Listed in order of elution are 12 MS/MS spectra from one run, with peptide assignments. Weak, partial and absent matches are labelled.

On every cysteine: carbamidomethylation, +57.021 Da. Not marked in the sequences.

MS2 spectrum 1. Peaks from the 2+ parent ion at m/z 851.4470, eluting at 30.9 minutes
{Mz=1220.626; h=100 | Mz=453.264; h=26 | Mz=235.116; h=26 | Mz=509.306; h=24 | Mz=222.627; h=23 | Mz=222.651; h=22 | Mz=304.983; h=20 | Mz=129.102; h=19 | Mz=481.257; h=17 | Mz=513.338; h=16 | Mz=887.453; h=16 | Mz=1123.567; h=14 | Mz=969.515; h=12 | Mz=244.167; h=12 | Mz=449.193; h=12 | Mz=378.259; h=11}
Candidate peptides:
1) IMVHPHVTAVSEQPR with an M+1 precursor - 60%
Interpreted peaks: y11 1220.626; a4 453.264; b4 481.257; y8 887.453; y10 1123.567; y9-NH3 969.515

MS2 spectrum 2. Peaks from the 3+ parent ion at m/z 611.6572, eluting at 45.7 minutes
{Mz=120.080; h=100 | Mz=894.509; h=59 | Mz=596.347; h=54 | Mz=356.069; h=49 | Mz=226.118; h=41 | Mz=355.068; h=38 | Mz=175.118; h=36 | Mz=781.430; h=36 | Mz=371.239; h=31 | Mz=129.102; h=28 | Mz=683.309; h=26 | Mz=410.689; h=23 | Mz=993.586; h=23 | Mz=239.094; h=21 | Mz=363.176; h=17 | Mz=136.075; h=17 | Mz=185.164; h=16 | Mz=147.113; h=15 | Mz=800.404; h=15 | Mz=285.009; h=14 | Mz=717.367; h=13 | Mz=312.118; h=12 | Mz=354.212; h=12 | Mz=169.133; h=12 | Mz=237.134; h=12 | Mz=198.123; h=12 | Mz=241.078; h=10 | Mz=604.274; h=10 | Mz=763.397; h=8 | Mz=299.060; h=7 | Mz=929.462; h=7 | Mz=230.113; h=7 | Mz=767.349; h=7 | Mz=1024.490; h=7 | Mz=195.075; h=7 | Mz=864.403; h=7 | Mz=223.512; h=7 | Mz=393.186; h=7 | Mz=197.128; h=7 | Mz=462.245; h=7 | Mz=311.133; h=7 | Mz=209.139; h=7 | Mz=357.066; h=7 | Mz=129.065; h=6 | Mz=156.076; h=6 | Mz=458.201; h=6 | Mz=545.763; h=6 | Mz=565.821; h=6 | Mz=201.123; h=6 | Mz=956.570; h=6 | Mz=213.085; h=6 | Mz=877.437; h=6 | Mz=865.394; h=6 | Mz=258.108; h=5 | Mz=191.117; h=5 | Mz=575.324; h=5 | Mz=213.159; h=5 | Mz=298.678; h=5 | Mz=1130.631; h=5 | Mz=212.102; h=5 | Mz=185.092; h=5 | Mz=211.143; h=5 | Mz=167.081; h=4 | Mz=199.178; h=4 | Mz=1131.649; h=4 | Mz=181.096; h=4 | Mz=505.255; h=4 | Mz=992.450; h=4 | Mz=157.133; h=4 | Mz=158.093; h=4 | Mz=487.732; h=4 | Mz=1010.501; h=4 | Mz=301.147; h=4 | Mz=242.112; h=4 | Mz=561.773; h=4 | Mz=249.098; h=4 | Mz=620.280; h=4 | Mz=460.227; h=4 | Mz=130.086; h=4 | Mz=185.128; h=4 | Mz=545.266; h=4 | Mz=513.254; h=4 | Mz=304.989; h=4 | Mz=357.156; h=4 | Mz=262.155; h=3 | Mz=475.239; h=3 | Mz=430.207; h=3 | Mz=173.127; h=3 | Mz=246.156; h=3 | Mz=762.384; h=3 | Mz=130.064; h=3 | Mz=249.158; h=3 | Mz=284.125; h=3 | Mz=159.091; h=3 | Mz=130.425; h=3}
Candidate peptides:
1) QEAFPQHVLGQPQPVR with an M+2 precursor - 99%
Interpreted peaks: Imm-F 120.080; y8 894.509; y5 596.347; int(PQ) 226.118; y1 175.118; y7 781.430; y3 371.239; b6-H2O 683.309; b7-H2O++ 410.689; y9 993.586; int(PQH) 363.176; int(VL-CO) 185.164; b3-NH3 312.118; y3-NH3 354.212; int(PV-CO) 169.133; int(HV) 237.134; int(PQ-CO) 198.123; b2-NH3 241.078; a2 230.113; int(PV) 197.128; int(PQHV) 462.245; b3-H2O 311.133; int(HV-CO) 209.139; b4-H2O 458.201; b10-NH3++ 545.763; y10++ 565.821; b2 258.108; int(PQHVL) 575.324; int(VL) 213.159; y5++ 298.678; y10 1130.631; y1-NH3 158.093; a3 301.147; b8-H2O++ 460.227

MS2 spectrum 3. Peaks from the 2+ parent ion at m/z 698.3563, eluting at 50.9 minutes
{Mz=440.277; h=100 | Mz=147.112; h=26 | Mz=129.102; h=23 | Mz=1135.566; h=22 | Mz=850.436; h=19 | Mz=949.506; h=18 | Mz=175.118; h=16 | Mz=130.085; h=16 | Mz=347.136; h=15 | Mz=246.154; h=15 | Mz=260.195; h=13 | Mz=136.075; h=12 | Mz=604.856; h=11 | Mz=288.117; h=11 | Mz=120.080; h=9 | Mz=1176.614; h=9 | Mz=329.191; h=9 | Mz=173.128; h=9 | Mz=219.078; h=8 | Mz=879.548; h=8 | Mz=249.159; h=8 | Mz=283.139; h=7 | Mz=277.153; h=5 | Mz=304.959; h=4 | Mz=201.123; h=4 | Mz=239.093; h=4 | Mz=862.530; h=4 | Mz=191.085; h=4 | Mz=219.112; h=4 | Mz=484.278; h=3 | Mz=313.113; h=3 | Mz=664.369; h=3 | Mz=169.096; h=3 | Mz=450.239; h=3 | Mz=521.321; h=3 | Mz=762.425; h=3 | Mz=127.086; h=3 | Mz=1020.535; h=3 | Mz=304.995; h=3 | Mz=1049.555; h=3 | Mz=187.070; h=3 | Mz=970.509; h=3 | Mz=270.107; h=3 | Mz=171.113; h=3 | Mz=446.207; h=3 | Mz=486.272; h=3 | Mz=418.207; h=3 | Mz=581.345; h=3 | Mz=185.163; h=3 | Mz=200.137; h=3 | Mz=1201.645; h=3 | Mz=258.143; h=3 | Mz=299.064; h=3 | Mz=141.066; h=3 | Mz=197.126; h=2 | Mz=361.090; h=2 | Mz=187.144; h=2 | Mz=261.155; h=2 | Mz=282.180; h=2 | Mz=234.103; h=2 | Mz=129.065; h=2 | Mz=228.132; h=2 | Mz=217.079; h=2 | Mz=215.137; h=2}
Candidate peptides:
1) M[Oxidation]AQVVGEASFIAR with an M+1 precursor - 99%
Interpreted peaks: y8 850.436; y9 949.506; y1 175.118; b3 347.136; y2 246.154; int(EAS) 288.117; Imm-F 120.080; b2 219.078; b3-CH4SO 283.139; a2 191.085; y6 664.369; int(EAS-H2O) 270.107; b4 446.207; a4 418.207

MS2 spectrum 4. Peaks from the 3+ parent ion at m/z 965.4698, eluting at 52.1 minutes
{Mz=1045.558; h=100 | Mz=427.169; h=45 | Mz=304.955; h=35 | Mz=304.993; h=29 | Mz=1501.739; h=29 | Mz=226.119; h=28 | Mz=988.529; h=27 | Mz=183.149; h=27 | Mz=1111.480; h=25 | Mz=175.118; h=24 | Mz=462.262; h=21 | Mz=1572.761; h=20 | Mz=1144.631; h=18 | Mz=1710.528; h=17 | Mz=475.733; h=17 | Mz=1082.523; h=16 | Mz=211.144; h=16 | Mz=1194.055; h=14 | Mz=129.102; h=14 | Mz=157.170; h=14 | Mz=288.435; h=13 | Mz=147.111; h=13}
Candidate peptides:
1) AM[Oxidation]HAPSTSSPQPLAGGNEVGPSTQLSSLR with an M+1 precursor - 90%
Interpreted peaks: y10 1045.558; b4 427.169; y15 1501.739; int(PQ) 226.119; y9 988.529; int(PL-CO) 183.149; b11 1111.480; y1 175.118; y4 462.262; y16 1572.761; y11 1144.631; y22-H2O++ 1082.523; int(PL) 211.144

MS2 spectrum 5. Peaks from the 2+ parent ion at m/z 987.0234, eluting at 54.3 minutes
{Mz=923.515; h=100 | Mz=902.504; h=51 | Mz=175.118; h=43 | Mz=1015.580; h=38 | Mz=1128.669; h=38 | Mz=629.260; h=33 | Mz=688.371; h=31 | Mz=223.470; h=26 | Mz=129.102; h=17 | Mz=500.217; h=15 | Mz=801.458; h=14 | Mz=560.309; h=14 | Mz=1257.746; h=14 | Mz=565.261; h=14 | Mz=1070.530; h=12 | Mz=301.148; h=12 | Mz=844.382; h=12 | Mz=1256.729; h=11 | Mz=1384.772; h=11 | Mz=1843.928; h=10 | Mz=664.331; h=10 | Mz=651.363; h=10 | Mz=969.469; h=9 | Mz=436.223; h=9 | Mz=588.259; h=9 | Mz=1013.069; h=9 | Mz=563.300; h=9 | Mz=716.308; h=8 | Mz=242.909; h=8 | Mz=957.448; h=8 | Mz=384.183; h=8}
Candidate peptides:
1) KGDEGTQQLLTLQSQVAR with an M+1 precursor - 99%
Interpreted peaks: y8 902.504; y1 175.118; y9 1015.580; y10 1128.669; y6 688.371; y7 801.458; y5 560.309; b10 1070.530; b3 301.148; b8 844.382; y11 1256.729; y12 1384.772; y17 1843.928; b6 588.259; b7 716.308; b9 957.448

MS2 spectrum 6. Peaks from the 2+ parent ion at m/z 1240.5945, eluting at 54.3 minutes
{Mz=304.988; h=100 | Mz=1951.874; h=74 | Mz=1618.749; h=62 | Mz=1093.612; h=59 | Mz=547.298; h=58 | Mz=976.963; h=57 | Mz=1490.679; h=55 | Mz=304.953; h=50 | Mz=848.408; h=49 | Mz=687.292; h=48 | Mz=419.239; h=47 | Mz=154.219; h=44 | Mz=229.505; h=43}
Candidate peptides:
1) KAEAQPVHQAYQMSSFEQPFR with an M+1 precursor - 90%
Interpreted peaks: y16 1951.874; y13 1618.749; y4 547.298; y12 1490.679; y3 419.239

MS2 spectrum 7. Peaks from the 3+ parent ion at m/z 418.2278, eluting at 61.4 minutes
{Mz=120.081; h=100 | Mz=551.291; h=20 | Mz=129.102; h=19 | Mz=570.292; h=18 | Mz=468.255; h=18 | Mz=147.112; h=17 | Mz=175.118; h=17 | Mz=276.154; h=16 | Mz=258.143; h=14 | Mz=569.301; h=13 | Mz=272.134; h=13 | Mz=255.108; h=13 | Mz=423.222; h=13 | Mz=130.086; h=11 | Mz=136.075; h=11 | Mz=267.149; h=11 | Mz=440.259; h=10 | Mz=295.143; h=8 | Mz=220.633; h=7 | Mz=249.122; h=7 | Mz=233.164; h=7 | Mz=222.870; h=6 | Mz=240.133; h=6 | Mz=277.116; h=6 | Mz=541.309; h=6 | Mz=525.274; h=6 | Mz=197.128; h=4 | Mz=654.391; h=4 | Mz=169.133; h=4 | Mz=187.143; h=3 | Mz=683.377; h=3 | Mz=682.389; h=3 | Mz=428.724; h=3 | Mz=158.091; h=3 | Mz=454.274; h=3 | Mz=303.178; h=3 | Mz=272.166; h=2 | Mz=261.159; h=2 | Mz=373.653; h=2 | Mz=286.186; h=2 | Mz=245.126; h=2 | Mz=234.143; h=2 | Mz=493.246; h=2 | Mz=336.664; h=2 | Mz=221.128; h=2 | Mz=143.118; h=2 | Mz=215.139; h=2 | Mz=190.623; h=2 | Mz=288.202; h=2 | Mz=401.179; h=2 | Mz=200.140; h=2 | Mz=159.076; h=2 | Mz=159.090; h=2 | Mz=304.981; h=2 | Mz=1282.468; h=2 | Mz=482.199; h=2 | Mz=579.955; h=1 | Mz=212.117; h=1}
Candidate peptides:
1) DRPVTLFFEK with an M+1 precursor - 99%
Interpreted peaks: Imm-F 120.081; b5-H2O 551.291; y1-H2O 129.102; y4 570.292; b4 468.255; y1 147.112; y2 276.154; y2-H2O 258.143; b5 569.301; b2 272.134; b2-NH3 255.108; y3 423.222; y1-NH3 130.086; int(FF-CO) 267.149; a4 440.259; int(FF) 295.143; int(FE-CO) 249.122; int(LF-CO) 233.164; int(FE) 277.116; a5 541.309; int(PV) 197.128; a6 654.391; int(PV-CO) 169.133; int(TL-CO) 187.143; y5 683.377; b6 682.389; int(RPVT) 454.274; int(LF) 261.159; int(TL) 215.139; y3++ 212.117

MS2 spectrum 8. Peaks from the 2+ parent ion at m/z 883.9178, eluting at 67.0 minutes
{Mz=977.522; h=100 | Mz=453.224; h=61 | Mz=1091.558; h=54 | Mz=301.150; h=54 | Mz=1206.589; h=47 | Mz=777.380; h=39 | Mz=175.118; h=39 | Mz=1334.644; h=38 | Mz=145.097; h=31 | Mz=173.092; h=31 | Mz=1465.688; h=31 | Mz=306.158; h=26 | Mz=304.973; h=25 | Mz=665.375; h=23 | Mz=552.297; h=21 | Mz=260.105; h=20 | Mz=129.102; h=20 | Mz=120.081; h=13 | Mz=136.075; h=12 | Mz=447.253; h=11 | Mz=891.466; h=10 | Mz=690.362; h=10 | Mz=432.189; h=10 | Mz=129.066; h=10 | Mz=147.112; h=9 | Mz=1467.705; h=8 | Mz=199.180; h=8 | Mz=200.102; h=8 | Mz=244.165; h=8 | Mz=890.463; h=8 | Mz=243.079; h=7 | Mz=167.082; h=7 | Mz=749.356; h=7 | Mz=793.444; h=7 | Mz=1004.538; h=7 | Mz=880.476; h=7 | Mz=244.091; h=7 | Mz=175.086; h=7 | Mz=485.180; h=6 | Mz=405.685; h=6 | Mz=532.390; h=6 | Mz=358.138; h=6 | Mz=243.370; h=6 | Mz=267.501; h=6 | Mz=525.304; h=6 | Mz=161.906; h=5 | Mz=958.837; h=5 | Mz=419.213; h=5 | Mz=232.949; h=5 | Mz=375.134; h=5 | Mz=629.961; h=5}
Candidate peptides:
1) TAQMQDNPSQLVFMR with an M+1 precursor - 99%
Interpreted peaks: y8 977.522; y3 453.224; y9 1091.558; b3 301.150; y10 1206.589; y1 175.118; y11 1334.644; a2 145.097; b2 173.092; y12 1465.688; y2 306.158; y5 665.375; y4 552.297; int(QM) 260.105; Imm-F 120.081; b4 432.189; int(AQ) 200.102; y6 793.444; y7 880.476; int(QD) 244.091; int(PSQLV) 525.304; int(MQD) 375.134

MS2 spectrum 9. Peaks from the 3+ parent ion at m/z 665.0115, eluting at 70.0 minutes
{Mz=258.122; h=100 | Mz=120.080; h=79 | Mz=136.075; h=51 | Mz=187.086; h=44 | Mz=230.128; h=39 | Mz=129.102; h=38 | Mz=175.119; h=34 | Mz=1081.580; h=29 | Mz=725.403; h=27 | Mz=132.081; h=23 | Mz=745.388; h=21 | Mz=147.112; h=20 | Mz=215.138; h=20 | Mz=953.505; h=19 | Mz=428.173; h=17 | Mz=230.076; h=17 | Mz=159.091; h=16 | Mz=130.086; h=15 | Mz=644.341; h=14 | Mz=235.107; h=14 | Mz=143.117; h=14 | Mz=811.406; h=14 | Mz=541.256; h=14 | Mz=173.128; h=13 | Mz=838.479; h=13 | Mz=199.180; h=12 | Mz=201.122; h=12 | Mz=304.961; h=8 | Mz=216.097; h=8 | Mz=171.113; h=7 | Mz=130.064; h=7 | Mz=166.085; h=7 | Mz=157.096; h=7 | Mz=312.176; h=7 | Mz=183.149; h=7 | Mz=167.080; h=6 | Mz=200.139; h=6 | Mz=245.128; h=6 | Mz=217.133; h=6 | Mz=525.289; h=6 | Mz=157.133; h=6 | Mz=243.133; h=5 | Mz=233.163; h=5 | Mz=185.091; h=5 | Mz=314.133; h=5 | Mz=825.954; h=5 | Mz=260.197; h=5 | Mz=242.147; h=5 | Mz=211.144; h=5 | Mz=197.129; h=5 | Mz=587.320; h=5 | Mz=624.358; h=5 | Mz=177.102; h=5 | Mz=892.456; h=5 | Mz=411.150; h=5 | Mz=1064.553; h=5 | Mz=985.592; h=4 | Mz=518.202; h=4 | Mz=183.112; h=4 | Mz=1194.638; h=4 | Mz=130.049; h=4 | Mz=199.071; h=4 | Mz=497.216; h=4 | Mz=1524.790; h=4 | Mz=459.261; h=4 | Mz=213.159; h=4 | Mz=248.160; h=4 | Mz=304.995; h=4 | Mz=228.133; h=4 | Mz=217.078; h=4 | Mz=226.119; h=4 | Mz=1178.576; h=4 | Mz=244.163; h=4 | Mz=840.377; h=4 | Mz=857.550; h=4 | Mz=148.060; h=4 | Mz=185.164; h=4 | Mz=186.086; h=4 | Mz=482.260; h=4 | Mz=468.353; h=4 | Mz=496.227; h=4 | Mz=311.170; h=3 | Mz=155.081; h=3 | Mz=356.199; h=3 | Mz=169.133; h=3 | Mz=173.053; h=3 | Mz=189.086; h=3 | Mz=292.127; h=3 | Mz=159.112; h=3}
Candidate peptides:
1) AWIPSENIQDITVNVHR with an M+1 precursor - 99%
Interpreted peaks: b2 258.122; a2 230.128; y1 175.119; y9 1081.580; y6 725.403; y8 953.505; int(PSEN) 428.173; Imm-W 159.091; y14++ 811.406; int(PSENI) 541.256; y7 838.479; y2 312.176; y4 525.289; int(PSE) 314.133; y5 624.358; y9-NH3 1064.553; y10 1194.638; y13 1524.790

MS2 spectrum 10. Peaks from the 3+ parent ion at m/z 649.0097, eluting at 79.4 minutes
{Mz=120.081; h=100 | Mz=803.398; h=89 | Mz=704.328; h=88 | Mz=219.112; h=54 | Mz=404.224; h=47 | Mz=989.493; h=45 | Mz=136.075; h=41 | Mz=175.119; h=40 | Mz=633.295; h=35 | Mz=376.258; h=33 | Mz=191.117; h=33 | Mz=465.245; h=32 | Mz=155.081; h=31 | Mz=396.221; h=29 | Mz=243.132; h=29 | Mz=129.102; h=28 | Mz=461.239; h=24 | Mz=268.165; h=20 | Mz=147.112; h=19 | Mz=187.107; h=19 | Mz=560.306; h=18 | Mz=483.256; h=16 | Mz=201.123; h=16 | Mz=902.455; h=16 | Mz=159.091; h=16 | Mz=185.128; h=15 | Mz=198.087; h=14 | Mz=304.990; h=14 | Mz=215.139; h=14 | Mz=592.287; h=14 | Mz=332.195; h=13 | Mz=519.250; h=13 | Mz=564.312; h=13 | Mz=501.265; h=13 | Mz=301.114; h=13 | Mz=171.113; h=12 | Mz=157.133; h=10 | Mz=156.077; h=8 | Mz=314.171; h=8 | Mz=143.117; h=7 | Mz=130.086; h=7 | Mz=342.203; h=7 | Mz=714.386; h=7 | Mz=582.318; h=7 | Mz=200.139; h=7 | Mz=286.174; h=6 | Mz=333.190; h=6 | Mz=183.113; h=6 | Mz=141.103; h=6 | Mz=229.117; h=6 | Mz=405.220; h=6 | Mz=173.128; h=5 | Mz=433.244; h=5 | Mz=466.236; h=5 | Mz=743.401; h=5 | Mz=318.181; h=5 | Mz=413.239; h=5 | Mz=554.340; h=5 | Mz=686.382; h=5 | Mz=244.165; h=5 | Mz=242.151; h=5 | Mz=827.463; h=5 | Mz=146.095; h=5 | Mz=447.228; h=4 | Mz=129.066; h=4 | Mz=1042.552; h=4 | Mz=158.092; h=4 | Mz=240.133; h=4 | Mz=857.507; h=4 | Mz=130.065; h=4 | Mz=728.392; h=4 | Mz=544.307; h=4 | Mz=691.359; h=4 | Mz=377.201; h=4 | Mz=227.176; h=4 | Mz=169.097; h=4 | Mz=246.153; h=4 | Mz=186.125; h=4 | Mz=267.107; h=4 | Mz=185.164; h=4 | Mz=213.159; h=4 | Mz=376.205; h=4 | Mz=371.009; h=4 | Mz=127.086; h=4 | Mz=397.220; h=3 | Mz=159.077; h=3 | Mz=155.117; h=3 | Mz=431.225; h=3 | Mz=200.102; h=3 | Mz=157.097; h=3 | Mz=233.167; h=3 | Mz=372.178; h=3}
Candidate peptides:
1) FALEVPGLQSVVANDASAR with an M+1 precursor - 99%
Interpreted peaks: Imm-F 120.081; y8 803.398; y7 704.328; b2 219.112; y4 404.224; y10 989.493; y1 175.119; y6 633.295; a2 191.117; int(PG) 155.081; int(PGLQ) 396.221; int(LE) 243.132; b4 461.239; int(PGL) 268.165; int(SV) 187.107; b5 560.306; int(PGLQS) 483.256; int(EV-CO) 201.123; y9 902.455; int(AL) 185.128; int(LE-CO) 215.139; b3 332.195; y5 519.250; int(AND) 301.114; int(GL) 171.113; int(AL-CO) 157.133; int(ALE) 314.171; int(GL-CO) 143.117; int(LEV) 342.203; b7 714.386; int(PGLQSV) 582.318; int(SVV) 286.174; y3 333.190; int(EV) 229.117; a4 433.244; int(ALEV) 413.239; a7 686.382; int(LQ) 242.151; b8 827.463; b10 1042.552; y1-NH3 158.092; int(SV-H2O) 169.097; y2 246.153; int(PG-CO) 127.086; int(AS) 159.077

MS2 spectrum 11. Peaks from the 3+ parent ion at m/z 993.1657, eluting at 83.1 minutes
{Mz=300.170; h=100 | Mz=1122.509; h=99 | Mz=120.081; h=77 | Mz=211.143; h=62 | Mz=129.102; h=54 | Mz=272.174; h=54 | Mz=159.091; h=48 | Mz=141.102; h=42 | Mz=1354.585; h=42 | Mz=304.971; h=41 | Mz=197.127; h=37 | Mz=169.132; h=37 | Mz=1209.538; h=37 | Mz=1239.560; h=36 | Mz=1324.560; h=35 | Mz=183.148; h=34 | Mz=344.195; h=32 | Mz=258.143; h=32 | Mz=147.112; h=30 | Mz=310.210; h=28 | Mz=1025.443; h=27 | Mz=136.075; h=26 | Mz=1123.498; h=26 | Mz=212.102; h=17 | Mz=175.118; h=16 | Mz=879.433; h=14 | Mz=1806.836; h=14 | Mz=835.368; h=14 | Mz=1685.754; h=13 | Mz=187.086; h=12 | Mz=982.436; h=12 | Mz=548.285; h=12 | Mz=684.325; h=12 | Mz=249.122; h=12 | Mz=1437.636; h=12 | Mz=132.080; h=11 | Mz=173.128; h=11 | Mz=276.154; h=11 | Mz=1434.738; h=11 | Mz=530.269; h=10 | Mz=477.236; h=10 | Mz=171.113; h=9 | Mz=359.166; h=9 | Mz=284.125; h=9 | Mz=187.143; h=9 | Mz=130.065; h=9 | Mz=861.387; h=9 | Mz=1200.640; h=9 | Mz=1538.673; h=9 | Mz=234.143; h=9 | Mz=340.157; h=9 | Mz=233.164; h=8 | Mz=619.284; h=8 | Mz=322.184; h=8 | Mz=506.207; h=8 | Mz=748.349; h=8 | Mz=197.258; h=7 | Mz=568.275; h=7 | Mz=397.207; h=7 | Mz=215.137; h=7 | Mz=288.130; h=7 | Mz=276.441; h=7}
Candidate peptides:
1) LPVFNWTALKPNQIN[Deamidated]GTVFSELDDEK with an M+1 precursor - 90%
Interpreted peaks: Imm-F 120.081; b2 211.143; y1-H2O 129.102; Imm-W 159.091; y12 1354.585; y11 1239.560; a2 183.148; int(PVF) 344.195; y2-H2O 258.143; y1 147.112; b3 310.210; y16 1806.836; y7 835.368; y8 982.436; y2 276.154; int(PNQ) 340.157; y5 619.284; y4 506.207; y6 748.349

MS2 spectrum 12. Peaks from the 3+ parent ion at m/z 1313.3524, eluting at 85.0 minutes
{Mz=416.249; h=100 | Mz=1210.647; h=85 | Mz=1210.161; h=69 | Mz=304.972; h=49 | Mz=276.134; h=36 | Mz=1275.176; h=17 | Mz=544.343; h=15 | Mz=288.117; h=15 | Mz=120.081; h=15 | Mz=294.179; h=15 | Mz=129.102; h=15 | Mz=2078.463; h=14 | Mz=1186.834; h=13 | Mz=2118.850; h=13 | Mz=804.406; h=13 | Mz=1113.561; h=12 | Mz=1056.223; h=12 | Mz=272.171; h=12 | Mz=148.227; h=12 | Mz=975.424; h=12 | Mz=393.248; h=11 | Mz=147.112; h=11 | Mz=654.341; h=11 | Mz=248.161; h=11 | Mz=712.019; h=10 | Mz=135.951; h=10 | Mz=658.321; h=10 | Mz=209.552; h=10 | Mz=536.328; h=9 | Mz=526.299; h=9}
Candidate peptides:
1) AFGLSEASETALVLEPPVVSMEVQESHVLETLKPATK with an M+1 precursor - 60%
Interpreted peaks: y4 416.249; y22++ 1210.161; b3 276.134; y5 544.343; int(SEA) 288.117; Imm-F 120.081; int(PPV) 294.179; y1-H2O 129.102; int(PPVV) 393.248; y1 147.112; y2 248.161; b7-H2O 658.321

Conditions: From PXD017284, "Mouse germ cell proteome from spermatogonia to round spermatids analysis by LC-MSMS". The analysed material came from Mus musculus. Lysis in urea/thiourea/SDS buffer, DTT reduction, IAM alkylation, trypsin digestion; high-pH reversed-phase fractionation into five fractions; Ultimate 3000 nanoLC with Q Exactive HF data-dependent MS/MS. The sample: material: male germ cells; fraction: fraction 3. Protease used: trypsin. Note that the data were acquired on Q Exactive HF with HCD fragmentation.